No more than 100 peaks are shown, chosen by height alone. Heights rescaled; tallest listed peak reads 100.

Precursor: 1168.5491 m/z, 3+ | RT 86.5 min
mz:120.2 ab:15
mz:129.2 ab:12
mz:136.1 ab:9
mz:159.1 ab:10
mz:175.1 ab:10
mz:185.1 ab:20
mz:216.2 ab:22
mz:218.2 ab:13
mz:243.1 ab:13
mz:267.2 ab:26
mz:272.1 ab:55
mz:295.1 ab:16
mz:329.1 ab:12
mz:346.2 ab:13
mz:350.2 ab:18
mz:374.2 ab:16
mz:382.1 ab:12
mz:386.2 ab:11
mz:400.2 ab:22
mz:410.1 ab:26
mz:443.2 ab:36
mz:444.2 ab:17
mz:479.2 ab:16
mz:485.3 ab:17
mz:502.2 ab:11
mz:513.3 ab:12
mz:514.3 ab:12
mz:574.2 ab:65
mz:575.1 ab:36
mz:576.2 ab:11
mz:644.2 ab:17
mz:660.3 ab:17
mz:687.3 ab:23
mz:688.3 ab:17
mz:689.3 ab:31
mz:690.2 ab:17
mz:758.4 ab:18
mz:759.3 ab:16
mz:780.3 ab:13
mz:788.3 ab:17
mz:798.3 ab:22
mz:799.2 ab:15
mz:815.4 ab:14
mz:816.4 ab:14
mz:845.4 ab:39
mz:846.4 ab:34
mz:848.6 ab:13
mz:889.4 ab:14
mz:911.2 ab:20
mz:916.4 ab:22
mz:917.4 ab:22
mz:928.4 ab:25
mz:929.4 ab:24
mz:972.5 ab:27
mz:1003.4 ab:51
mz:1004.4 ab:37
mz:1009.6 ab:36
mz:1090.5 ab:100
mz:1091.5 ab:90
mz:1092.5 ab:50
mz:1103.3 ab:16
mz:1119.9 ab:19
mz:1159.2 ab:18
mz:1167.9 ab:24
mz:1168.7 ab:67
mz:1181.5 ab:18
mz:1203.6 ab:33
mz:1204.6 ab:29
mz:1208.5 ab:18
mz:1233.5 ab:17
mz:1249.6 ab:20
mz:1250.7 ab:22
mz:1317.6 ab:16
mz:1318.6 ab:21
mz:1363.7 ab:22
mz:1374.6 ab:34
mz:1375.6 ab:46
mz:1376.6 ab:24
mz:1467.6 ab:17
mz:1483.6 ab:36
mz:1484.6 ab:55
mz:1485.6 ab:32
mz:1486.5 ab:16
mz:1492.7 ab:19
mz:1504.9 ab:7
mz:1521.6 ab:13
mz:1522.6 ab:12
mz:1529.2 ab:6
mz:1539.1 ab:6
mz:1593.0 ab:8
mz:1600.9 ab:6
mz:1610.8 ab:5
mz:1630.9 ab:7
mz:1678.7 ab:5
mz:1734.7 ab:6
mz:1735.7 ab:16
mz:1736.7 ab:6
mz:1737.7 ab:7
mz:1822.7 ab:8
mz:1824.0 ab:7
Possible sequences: {"KSLVTN[+0.9840]EETSLADPLEESDQANSVPAVEDGSDR": "doubtful, 25%"}
Neutral mass: 3502.625 Da
Assigned peaks:
mz,ion
1090.5,b10
272.1,y2-H2O
1003.4,b9
1004.4,b9 isotope
1009.6,y19^2
1203.6,b11
1204.6,b11 isotope
410.1,b4-H2O
928.4,y9-NH3
216.2,b2
644.2,b6
660.3,y6-H2O
329.1,b3
502.2,b9^2
175.1,y1
1539.1,y29^2

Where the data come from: Protease used: trypsin. Setup: Orbitrap Fusion, HCD. Low-resolution MS/MS; allow 0.5 m/z on fragment masses.